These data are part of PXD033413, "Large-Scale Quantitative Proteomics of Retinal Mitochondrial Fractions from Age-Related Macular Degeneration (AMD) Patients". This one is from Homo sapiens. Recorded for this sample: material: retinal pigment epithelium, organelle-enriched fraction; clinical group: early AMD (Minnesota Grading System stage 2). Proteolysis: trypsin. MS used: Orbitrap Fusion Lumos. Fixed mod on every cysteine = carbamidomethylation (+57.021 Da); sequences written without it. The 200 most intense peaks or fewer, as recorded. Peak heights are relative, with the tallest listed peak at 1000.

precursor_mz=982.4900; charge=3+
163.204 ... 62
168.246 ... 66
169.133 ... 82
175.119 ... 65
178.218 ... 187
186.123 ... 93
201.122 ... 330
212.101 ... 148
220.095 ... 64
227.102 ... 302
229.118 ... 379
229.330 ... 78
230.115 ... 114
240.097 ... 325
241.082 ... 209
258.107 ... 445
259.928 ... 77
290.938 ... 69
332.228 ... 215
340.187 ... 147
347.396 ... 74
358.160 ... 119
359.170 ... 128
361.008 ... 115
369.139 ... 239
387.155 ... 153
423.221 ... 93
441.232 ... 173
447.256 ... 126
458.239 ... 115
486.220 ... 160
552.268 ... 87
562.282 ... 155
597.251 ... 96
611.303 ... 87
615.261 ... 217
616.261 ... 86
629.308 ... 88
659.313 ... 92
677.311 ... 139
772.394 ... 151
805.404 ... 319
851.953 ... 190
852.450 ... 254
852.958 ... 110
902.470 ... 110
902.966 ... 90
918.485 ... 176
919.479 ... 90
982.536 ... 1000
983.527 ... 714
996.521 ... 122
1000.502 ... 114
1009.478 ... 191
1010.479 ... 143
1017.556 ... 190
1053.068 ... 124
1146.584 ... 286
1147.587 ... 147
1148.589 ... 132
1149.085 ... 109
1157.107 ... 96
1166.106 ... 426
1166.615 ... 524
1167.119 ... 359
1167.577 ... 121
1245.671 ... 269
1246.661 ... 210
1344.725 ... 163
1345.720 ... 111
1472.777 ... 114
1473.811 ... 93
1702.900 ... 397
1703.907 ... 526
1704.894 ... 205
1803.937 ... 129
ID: VEEQEPELTSTPNFVVEVIKN[Deamidated]DDGKK
Assignment confidence: 0.99
Monoisotopic mass: 2944.4553 Da; Precursor error: -2.4 ppm; Cleavages seen: 18 of 25; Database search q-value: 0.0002; Protein match: Complement component 1 Q subcomponent-binding protein, mitochondrial (C1QBP, Q07021); Position in protein: 155-180; Species: Homo sapiens
Peak labels: GK internal (186.123), a2 (201.122), PN internal (212.101), EP internal (227.102), b2 (229.118), EQ-CO internal (230.115), EQ-H2O internal (240.097), EQ internal (258.107), y3 (332.228), PEL internal (340.187), b3 (358.160), PNF internal (359.170), PELT internal (441.232), y4 (447.256), PNFV internal (458.239), b4 (486.220), y5 (562.282), b5-H2O (597.251), b5 (615.261), b5 isotope (616.261), y6 (677.311), y7 (805.404), y15²⁺ (851.953), y15²⁺ isotope (852.450), y15²⁺ 2nd isotope (852.958), y16²⁺ (902.470), y16²⁺ isotope (902.966), y8 (918.485), y18²⁺ (996.521), y9 (1017.556), y19²⁺ (1053.068), y10 (1146.584), y10 isotope (1147.587), y10 2nd isotope (1148.589), y21-H2O²⁺ (1157.107), y21²⁺ (1166.106), y21²⁺ isotope (1166.615), y21²⁺ 2nd isotope (1167.119), y11 (1245.671), y12 (1344.725), y12 isotope (1345.720), y13-H2O (1473.811), y15 (1702.900), y15 isotope (1703.907), y16 (1803.937)